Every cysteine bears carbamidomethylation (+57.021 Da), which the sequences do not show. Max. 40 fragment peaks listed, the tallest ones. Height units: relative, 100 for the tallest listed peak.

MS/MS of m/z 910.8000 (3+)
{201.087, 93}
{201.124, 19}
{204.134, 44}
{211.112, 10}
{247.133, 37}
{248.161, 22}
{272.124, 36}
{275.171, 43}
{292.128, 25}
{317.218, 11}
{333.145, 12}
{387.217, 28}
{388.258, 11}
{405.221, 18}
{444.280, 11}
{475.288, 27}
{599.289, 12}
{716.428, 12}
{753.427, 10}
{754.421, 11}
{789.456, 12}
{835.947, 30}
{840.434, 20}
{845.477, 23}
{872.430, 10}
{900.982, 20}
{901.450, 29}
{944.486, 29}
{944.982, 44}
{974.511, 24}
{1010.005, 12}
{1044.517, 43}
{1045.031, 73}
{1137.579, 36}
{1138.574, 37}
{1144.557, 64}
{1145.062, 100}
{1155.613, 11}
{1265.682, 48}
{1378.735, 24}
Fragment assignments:
204.134	y2 +GK
275.171	y3 +A
388.258	y4 +L
475.288	y5 +S
716.428	y7 +LQ
845.477	y8 +E
974.511	y9 +E
1137.579	y10 +Y
1265.682	y11 +K
1378.735	y12 +I
944.486	y16^2
1044.517	y18^2 +AE
1144.557	y20^2 +AE
272.124	internal AEA
944.982	y16^2 M+1
1138.574	y10 M+1
1145.062	y20^2 M+1
Match: [Carbamyl]-RSRAEAESMYQIKYEELQSLAGK
Estimated confidence: 0.90
Could also be: none
Modified residues: carbamylation on the N-terminus
Chemical formula: C116H188N34O40S
Calculated monoisotopic mass: 2729.3443 Da
Error: +12.4 ppm
Bonds covered: 13 of 22
Organism: Homo sapiens
Neutral mass: 2729.378 Da

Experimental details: Derived from Homo sapiens. Experimental condition: material: colon mucosa biopsy (sigmoid); clinical group: ulcerative colitis (non-inflamed tissue); method: nanoLC C18, Q Exactive Plus, positive DDA, label-free. How were the ions fragmented? By HCD.